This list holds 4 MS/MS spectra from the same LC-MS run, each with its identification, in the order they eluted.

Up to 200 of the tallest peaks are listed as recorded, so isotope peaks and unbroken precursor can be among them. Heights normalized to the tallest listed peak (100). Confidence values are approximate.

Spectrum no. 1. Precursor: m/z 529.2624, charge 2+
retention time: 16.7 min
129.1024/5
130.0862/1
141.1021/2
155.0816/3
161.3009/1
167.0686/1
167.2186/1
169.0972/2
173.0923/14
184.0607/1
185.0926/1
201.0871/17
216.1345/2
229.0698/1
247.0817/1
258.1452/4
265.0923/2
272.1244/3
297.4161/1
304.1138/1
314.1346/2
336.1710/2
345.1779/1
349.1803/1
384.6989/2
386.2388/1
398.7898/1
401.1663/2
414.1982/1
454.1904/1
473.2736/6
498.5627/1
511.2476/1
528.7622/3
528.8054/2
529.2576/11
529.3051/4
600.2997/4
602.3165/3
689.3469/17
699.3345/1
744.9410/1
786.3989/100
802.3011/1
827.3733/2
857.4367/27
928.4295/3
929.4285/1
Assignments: 258.1452: y3+ +PAA, 386.2388: y4+ +K, 473.2736: y5+ +S, 602.3165: y6+ +E, 689.3469: y7+ +S, 345.1779: y7++, 786.3989: y8+ +P, 857.4367: y9+ +A, 201.0871: b2+ +AE, 272.1244: b3+ +A, 336.1710: y7-H2O++, 384.6989: y8-H2O++, 173.0923: a2+, 141.1021: internal AP-CO, 169.0972: internal AP, 185.0926: internal PS, 216.1345: internal SK, 304.1138: internal SES, 314.1346: internal PSE, 401.1663: internal PSES
Match: AEAPSESKPAA [confident, 99%]
Chemical formula: C44H72N12O18; Calculated mass: 1056.5088 Da; Mass error: +1.4 ppm; Bond coverage: 7 of 10

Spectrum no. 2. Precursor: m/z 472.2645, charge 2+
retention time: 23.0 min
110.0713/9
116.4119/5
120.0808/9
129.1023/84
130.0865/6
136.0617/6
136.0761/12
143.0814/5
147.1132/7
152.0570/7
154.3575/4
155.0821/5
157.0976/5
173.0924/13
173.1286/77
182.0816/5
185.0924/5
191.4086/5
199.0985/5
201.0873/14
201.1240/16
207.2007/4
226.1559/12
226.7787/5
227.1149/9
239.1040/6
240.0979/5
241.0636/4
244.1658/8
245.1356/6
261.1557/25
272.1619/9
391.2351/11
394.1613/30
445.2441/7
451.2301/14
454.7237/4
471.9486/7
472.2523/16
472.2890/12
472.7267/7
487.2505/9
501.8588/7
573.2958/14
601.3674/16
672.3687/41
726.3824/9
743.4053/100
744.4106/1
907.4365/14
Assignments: 147.1132: y1+ +K, 244.1658: y2+ +P, 445.2441: y4+ +NS, 573.2958: y5+ +Q, 672.3687: y6+ +V, 743.4053: y7+ +A, 201.1240: b2+ +SL, 272.1619: b3+ +A, 129.1023: y1-H2O+, 130.0865: y1-NH3+, 226.1559: y2-H2O+, 726.3824: y7-NH3+, 173.1286: a2+, 157.0976: internal SP-CO, 185.0924: internal SP, 744.4106: y7+ M+1
Match: SLAVQNSPK [confident, 99%]
Chemical formula: C40H70N12O14; Calculated mass: 942.5134 Da; Mass error: +1.1 ppm; Bond coverage: 6 of 8

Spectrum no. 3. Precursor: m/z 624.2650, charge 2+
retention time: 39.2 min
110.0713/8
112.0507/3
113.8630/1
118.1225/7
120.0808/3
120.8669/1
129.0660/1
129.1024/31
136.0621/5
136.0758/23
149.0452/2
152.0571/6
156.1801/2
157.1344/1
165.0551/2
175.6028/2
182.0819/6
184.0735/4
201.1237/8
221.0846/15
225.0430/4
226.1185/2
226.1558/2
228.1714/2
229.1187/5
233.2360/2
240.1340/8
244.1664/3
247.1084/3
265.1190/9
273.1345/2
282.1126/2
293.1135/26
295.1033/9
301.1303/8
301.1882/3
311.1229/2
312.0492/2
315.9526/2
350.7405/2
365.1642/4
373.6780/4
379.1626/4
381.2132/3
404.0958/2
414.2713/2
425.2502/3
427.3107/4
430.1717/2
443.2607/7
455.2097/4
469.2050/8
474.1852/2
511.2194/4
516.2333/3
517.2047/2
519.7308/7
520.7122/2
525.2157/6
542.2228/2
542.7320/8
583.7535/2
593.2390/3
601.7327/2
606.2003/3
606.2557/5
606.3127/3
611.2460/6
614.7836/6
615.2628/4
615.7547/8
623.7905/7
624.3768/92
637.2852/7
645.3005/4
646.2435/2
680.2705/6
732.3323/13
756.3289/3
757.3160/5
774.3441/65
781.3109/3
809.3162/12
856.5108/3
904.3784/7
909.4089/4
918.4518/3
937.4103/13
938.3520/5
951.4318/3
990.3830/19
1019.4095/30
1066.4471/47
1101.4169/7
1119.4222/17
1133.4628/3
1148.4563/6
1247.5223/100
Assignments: 182.0819: y1+ +Y, 311.1229: y2+ +E, 474.1852: y3+ +Y, 611.2460: y4+ +H, 990.3830: y7+ +SEY, 1119.4222: y8+ +E, 637.2852: b5+, 774.3441: b6+ +H, 937.4103: b7+ +Y, 469.2050: b7++, 1066.4471: b8+ +E, 293.1135: y2-H2O+, 593.2390: y4-H2O+, 1101.4169: y8-H2O+, 240.1340: b2-H2O+, 756.3289: b6-H2O+, 757.3160: b6-NH3+, 379.1626: b6-NH3++, 525.2157: b8-NH3++, 909.4089: a7+, 615.2628: parent-H2O++, 615.7547: parent-NH3++, 1247.5223: parent+, 273.1345: internal YH-CO, 301.1303: internal YH, 430.1717: internal EYH, 517.2047: internal SEYH, 110.0713: Imm-H, 136.0758: Imm-Y
Match: KESEYHYEY [confident, 99%]
Chemical formula: C57H74N12O20; Calculated mass: 1246.5142 Da; Mass error: +1.0 ppm; Bond coverage: 6 of 8

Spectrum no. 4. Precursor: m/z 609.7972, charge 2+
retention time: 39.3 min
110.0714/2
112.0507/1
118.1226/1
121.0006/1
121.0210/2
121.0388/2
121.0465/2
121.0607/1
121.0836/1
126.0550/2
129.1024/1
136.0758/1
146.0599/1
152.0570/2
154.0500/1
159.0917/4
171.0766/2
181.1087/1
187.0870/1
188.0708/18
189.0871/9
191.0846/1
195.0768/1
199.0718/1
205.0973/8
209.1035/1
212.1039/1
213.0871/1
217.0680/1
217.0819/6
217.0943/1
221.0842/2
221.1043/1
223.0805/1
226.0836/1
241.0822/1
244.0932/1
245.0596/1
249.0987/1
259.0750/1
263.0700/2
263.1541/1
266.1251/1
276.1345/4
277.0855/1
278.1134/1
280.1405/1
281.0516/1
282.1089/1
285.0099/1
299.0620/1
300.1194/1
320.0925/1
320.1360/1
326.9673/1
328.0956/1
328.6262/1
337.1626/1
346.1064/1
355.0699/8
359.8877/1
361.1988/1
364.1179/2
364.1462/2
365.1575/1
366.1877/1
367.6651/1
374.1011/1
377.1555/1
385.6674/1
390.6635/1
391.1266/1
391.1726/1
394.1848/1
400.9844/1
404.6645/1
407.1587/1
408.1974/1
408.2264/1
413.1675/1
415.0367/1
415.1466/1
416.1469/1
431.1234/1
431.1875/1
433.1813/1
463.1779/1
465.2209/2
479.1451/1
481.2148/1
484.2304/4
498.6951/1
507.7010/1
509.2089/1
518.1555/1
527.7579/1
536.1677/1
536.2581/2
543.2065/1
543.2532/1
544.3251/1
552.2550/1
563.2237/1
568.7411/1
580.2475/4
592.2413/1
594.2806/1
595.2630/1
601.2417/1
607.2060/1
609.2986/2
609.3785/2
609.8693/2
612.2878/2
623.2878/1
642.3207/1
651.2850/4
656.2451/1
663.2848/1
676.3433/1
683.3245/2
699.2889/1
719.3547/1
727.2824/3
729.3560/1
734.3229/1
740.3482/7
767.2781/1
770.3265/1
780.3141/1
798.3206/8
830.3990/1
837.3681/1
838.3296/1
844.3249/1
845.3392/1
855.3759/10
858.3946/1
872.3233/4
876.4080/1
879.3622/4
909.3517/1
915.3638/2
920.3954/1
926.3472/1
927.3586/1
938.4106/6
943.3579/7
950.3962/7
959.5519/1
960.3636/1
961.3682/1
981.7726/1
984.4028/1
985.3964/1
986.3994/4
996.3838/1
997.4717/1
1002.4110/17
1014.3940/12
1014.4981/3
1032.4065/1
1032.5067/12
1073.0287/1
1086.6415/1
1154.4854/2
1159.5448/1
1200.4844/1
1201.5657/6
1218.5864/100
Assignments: 205.0973: y1+ +W, 361.1988: y2+ +R, 676.3433: y5+ +VSE, 543.2532: b4+, 642.3207: b5+ +V, 729.3560: b6+ +S, 858.3946: b7+ +E, 1014.4981: b8+ +R, 187.0870: y1-H2O+, 394.1848: y6-H2O++, 997.4717: b8-NH3+, 830.3990: a7+, 1218.5864: parent+, 159.0917: Imm-W
Match: REQEVSERW [probable, 90%]
Chemical formula: C51H79N17O18; Calculated mass: 1217.5789 Da; Mass error: +0.8 ppm; Bond coverage: 5 of 8
Probable co-eluting peptide: SEM(ox)DGAQHAAW [z=2] - 217.0819: b2+, 276.1345: y2+, 364.1179: b3+, 479.1451: b4+, 484.2304: y4+, 536.1677: b5+, 607.2060: b6+, 612.2878: y5+, 683.3245: y6+, 740.3482: y7+, 855.3759: y8+, 872.3233: b8+, 943.3579: b9+, 1002.4110: y9+, 1014.3940: b10+

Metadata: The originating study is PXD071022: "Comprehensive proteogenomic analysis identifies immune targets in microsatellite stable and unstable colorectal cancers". The sample analysed here came from Homo sapiens. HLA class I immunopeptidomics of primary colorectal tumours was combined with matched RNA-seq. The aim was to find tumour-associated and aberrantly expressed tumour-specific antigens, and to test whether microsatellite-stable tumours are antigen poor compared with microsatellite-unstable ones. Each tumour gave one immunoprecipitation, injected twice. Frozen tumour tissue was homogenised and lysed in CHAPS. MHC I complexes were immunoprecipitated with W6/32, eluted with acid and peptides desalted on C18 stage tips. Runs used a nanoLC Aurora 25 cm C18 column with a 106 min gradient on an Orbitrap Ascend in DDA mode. The sample: material: primary tumor tissue (sigmoid colon); clinical group: colon adenocarcinoma; extract: HLA class I peptides (W6/32 immunoprecipitation). Digestion protocol: none (no protease). The experiment used Orbitrap Ascend as its mass spectrometer.